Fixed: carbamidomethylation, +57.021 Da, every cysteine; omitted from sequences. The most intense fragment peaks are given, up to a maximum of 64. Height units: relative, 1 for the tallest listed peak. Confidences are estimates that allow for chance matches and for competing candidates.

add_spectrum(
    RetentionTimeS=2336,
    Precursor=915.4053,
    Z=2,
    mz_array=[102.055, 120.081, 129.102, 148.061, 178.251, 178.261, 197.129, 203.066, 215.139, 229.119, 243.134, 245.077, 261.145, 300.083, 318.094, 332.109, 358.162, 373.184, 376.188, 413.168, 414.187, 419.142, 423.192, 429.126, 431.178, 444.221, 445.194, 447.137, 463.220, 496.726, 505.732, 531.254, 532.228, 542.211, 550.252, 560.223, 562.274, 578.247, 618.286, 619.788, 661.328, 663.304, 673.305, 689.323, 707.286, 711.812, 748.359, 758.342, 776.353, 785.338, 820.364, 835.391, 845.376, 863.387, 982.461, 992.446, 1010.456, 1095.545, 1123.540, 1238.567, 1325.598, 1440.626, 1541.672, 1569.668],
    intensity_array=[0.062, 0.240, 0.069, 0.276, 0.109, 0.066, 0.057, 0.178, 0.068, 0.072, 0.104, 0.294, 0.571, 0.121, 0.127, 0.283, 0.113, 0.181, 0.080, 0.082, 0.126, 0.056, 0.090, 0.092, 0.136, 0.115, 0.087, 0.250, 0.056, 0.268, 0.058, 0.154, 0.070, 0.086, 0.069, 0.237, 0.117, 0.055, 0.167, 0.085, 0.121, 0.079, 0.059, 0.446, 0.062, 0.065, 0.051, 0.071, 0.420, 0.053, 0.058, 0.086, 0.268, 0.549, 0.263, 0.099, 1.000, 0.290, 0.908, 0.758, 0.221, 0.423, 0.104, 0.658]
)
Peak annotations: 102.055 [imm. E], 120.081 [imm. F], 148.061 [y1], 203.066 [DS internal], 229.119 [LD internal], 243.134 [y2-H2O], 245.077 [DE internal], 261.145 [y2], 300.083 [DSD-H2O internal], 318.094 [DSD internal], 332.109 [SDE internal], 358.162 [DEL internal], 373.184 [b3], 376.188 [FLD internal], 423.192 [b9-H2O 2+], 431.178 [LDSD internal], 444.221 [b4], 445.194 [SDEL internal], 447.137 [DSDE internal], 463.220 [SFLD internal], 496.726 [b10-H2O 2+], 505.732 [b10 2+], 531.254 [b5], 562.274 [b11 2+], 618.286 [b6], 619.788 [b12 2+], 661.328 [a7], 663.304 [b13 2+], 689.323 [b7], 711.812 [b14-H2O 2+], 748.359 [a8], 758.342 [b8-H2O], 776.353 [b8], 785.338 [b15 2+], 820.364 [y7], 835.391 [a9], 845.376 [b9-H2O], 863.387 [b9], 982.461 [a10], 992.446 [b10-H2O], 1010.456 [b10], 1095.545 [a11], 1123.540 [b11], 1238.567 [b12], 1325.598 [b13], 1440.626 [b14], 1541.672 [a15], 1569.668 [b15]
Peptide matches:
* RTDASSASSFLDSDELE (firm)
Modifications: none | Error: -0.1 ppm | Explained intensity: 89% | Bonds covered: 14 of 16 | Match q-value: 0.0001 | From protein: RNA-binding protein 39 (RBM39, Q14498) | Residues: 329-345 | Protein's organism: Homo sapiens | Neutral mass: 1828.796 Da | Order not shown by the fragments: R1-D3

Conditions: Species of origin: Homo sapiens. Conditions of this sample: material: cell lysate affinity pull-down; extract: anti-HA pull-down. For digestion, Glu-C was used. Spectra were recorded on Orbitrap Fusion Lumos using HCD fragmentation.